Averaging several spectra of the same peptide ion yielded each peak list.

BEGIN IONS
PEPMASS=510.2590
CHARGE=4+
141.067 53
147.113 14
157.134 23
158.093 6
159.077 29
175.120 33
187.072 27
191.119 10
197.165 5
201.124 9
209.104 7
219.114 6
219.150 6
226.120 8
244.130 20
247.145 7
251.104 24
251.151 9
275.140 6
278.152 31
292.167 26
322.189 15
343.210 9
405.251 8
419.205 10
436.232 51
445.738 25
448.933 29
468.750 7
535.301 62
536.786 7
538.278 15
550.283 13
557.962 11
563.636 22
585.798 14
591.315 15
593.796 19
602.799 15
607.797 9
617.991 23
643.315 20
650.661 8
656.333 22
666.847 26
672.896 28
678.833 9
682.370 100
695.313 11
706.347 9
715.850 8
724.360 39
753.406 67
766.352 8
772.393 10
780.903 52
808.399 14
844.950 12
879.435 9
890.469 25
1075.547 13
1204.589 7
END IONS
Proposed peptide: ADYKIDKEGQHAFVNFR
Probability correct: 99%
Modified residues: none
Chemical formula: C92H136N26O27
Calculated mass: 2037.0068 Da
Explained intensity: 71%
Bond coverage: 15 of 16
From protein: Protein YceI (yceI, P0A8X2)
Order not shown by the fragments: G9-Q10
Assigned peaks: y1 (175.120), y2 (322.189), y3 (436.232), y4 (535.301), y5 (682.370), y6 (753.406), y7 (890.469), y7++ (445.738), y9 (1075.547), y9++ (538.278), y10 (1204.589), y10++ (602.799), y11++ (666.847), y12++ (724.360), y13++ (780.903), y14++ (844.950), y14+++ (563.636), y15+++ (617.991), y16+++ (656.333), b2 (187.072), b5 (591.315), b6 (706.347), b11++ (643.315), b12++ (678.833), y1-NH3 (158.093), y3-NH3 (419.205), y10-H2O++ (593.796), y12-NH3++ (715.850), y13-NH3++ (772.393), a2 (159.077), int. AF-CO (191.119), int. HA (209.104), int. AF (219.114), int. FV-CO (219.150), int. DK (244.130), int. FV (247.145), int. YK (292.167), int. YKI (405.251)

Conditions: The sample comes from Escherichia coli. Acquired with HCD fragmentation.